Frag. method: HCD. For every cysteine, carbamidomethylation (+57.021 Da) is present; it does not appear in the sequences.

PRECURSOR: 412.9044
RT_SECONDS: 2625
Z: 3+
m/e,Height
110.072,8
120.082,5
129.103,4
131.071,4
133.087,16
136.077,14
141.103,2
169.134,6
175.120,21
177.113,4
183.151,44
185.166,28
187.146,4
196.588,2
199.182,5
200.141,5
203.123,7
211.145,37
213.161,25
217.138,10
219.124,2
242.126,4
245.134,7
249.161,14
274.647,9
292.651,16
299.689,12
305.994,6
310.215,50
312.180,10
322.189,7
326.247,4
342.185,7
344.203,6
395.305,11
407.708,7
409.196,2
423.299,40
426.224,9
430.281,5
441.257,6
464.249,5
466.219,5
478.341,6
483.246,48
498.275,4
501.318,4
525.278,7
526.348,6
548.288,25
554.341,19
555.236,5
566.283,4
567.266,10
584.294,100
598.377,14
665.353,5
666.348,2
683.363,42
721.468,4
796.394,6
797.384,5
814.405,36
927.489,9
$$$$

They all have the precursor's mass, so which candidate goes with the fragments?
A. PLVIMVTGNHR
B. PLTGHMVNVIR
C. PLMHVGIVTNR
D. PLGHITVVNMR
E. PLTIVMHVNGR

Option: A; peptide: PLVIMVTGNHR.

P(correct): 0.99
Fragment matches: H immonium = 110.072 | y1 = 175.120 | a2 = 183.151 | internal LV-CO = 185.166 | b2 = 211.145 | internal LV = 213.161 | internal IM-CO = 217.138 | y4^2 = 242.126 | internal IM = 245.134 | y5^2 = 292.651 | b3 = 310.215 | y2 = 312.180 | internal LVI = 326.247 | y6^2 = 342.185 | internal VIM = 344.203 | a4 = 395.305 | y7^2 = 407.708 | y3-NH3 = 409.196 | b4 = 423.299 | y3 = 426.224 | y8^2 = 464.249 | y4-NH3 = 466.219 | y4 = 483.246 | a5 = 526.348 | b5 = 554.341 | y5-H2O = 566.283 | y5-NH3 = 567.266 | y5 = 584.294 | y6-H2O = 665.353 | y6 = 683.363 | y7-H2O = 796.394 | y7-NH3 = 797.384 | y7 = 814.405 | y8 = 927.489